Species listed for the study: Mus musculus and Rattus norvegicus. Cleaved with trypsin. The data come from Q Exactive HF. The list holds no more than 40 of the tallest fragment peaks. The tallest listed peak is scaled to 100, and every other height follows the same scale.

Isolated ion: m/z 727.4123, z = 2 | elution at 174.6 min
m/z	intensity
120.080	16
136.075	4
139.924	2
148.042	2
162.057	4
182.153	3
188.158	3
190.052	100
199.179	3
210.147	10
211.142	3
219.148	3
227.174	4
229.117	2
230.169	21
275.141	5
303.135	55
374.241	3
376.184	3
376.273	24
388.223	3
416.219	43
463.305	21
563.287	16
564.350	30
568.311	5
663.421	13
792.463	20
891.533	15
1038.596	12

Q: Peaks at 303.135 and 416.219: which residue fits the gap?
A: The distance between the peaks is 113.084, which fits the residue mass of leucine or isoleucine (L/I), 113.084.

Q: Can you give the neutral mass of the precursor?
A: Mass (neutral) 1452.810 Da, computed as (m/z − 1.00728) × 2.

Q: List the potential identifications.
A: (ac)-M(ox)LLFVEVTSK(tmt) [very strong, 99%]

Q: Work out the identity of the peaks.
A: 190.052 [b1] | 303.135 [b2] | 416.219 [b3] | 564.350 [y3] | 376.273 [y1] | 230.169 [cleaved tag] | 463.305 [y2] | 792.463 [y5] | 563.287 [b4] | 120.080 [immonium F] | 891.533 [y6] | 663.421 [y4] | 1038.596 [y7] | 275.141 [a2] | 227.174 [internal-LL] | 162.057 [a1] | 374.241 [internal-LLF] | 199.179 [internal-LL-CO] | 388.223 [a3] | 376.184 [internal-FVE] | 229.117 [internal-VE]